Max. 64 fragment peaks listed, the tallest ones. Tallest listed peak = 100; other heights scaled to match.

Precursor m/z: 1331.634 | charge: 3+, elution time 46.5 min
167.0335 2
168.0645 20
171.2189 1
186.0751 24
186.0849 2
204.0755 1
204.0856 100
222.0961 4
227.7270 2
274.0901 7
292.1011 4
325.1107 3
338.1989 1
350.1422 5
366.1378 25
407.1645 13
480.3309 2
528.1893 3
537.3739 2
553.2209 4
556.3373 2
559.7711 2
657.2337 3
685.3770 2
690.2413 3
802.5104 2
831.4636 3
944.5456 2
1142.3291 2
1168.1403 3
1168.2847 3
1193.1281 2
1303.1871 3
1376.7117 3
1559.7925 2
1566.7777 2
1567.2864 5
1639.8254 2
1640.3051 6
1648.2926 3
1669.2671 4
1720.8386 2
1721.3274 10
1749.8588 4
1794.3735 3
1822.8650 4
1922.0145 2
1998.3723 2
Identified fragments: no ion series assigned
Peptide call: unassigned
Precursor neutral mass: 3991.880 Da

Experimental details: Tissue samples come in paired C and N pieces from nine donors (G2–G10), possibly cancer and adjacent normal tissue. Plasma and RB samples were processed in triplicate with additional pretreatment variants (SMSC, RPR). Digested with trypsin. Dissociation method: HCD.